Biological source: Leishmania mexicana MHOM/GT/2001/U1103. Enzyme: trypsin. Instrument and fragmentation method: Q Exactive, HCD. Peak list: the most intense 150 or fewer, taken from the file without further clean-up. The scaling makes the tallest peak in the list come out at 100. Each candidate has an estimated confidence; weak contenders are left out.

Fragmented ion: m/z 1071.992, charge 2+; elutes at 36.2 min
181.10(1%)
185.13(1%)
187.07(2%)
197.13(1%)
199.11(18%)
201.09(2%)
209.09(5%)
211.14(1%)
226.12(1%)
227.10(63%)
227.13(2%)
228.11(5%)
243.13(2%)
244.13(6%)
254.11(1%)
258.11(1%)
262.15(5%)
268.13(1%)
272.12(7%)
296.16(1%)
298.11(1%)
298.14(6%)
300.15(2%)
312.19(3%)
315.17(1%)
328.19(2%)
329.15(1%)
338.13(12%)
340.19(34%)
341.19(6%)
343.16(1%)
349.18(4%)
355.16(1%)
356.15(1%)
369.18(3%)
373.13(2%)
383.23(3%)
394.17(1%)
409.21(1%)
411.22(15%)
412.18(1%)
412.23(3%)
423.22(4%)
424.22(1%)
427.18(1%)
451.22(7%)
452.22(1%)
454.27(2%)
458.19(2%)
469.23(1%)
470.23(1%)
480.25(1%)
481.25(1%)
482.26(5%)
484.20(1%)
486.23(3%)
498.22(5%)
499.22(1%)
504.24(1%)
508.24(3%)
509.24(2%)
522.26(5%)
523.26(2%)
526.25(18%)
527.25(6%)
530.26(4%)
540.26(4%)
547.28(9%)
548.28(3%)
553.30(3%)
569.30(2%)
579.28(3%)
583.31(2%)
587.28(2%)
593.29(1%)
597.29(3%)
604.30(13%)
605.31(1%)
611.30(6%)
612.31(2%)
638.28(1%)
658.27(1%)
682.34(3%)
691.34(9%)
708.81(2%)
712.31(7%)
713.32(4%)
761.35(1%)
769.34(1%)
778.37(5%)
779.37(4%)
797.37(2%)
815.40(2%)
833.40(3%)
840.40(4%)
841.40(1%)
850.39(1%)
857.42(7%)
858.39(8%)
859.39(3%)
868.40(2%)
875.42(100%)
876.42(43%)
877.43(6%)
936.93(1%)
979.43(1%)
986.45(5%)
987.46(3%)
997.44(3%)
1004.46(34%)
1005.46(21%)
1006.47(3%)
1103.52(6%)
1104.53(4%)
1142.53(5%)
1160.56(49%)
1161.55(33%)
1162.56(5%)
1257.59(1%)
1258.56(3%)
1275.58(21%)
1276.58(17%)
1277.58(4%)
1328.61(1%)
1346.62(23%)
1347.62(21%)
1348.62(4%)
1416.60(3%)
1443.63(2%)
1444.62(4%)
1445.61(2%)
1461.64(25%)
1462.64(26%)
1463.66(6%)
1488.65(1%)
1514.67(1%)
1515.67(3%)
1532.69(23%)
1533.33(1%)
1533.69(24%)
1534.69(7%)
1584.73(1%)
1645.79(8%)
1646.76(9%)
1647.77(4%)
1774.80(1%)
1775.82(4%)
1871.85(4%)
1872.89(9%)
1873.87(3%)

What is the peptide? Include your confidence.
AAEPELADADGVEPSSGPTSSR (prob. 99%)

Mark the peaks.
181.10 int(PT-18), 185.13 int(LA), 187.07 int(AD), 199.11 int(PT), 201.09 int(AE), 209.09 int(EP-18), 227.10 int(EP), 228.11 int(EP) M+1, 243.13 int(EL), 244.13 a3, 254.11 b3-18, 258.11 int(ADA), 262.15 y2, 272.12 b3, 298.14 int(AEP), 300.15 int(LAD), 329.15 int(PSSG), 338.13 int(EPE-18), 340.19 int(PEL), 341.19 int(PEL) M+1, 343.16 int(ADGV), 349.18 y3, 356.15 int(EPE), 369.18 b4, 373.13 int(ADAD), 411.22 int(PELA), 412.23 int(PELA) M+1, 427.18 int(AEPE), 469.23 int(EPEL), 498.22 b5, 499.22 b5 M+1, 526.25 int(PELAD), 527.25 int(PELAD) M+1, 530.26 y5-17, 547.28 y5, 548.28 y5 M+1, 583.31 a6, 587.28 y6-17, 593.29 b6-18, 597.29 int(PELADA), 604.30 y6, 605.31 y6 M+1, 611.30 b6, 612.31 b6 M+1, 682.34 b7, 691.34 y7, 761.35 y8-17, 778.37 y8, 779.37 y8 M+1, 797.37 b8, 840.40 a9, 850.39 b9-18, 857.42 y9-18, 858.39 y9-17, 859.39 y9-17 M+1, 868.40 b9, 875.42 y9, 876.42 y9 M+1, 877.43 y9 M+2, 986.45 y10-18, 987.46 y10-18 M+1, 1004.46 y10, 1005.46 y10 M+1, 1006.47 y10 M+2, 1103.52 y11, 1104.53 y11 M+1, 1142.53 y12-18, 1160.56 y12, 1161.55 y12 M+1, 1162.56 y12 M+2, 1257.59 y13-18, 1258.56 y13-17, 1275.58 y13, 1276.58 y13 M+1, 1277.58 y13 M+2, 1328.61 y14-18, 1346.62 y14, 1347.62 y14 M+1, 1348.62 y14 M+2, 1443.63 y15-18, 1444.62 y15-17, 1445.61 y15-17 M+1, 1461.64 y15, 1462.64 y15 M+1, 1514.67 y16-18, 1515.67 y16-17, 1532.69 y16, 1533.69 y16 M+1, 1534.69 y16 M+2, 1774.80 y18, 1871.85 y19

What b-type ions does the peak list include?
b3, b4, b5, b6, b7, b8 and b9.

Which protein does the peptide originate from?
Flagellar attachment zone protein (LMXM_33_0680, E9B4N7), residues 334 to 355.